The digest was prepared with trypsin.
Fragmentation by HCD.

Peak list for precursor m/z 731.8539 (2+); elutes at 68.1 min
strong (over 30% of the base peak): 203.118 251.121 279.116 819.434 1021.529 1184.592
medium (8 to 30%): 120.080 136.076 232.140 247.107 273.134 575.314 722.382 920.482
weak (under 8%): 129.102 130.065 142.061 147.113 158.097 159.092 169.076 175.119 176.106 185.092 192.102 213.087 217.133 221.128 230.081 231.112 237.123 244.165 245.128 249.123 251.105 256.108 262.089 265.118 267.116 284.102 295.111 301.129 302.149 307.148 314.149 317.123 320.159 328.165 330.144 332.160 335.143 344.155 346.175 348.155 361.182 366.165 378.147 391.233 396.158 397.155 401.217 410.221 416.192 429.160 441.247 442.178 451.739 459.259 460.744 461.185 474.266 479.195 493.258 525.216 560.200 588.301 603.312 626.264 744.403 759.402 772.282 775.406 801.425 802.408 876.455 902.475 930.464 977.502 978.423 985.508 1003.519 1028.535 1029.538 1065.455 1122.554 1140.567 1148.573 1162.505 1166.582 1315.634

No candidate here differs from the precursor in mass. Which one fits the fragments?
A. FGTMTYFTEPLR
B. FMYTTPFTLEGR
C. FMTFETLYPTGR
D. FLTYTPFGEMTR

(B)
The b and y ion matches total 2 for A, 15 for B, 5 for C and 2 for D.

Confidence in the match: very high
Peak annotations:
120.080 imm. F
136.076 imm. Y
175.119 y1
217.133 PF-CO internal
221.128 FT-CO internal
231.112 FT-H2O internal
232.140 y2
237.123 YT-CO internal
245.128 PF internal
247.107 YT-H2O internal
249.123 FT internal
251.121 a2
265.118 YT internal
267.116 MY-CO internal
279.116 b2
295.111 MY internal
328.165 TPF-H2O internal
344.155 y3-NH3
346.175 TPF internal
348.155 YTT-H2O internal
361.182 y3
366.165 YTT internal
378.147 MYT-H2O internal
396.158 MYT internal
401.217 y7-H2O++
410.221 y7++
442.178 b3
451.739 y8-H2O++
459.259 PFTL internal
460.744 y8++
474.266 y4
525.216 b4-H2O
575.314 y5
588.301 PFTLE internal
626.264 b5-H2O
722.382 y6
801.425 y7-H2O
802.408 y7-NH3
819.434 y7
902.475 y8-H2O
920.482 y8
1003.519 y9-H2O
1021.529 y9
1166.582 y10-H2O
1184.592 y10
1315.634 y11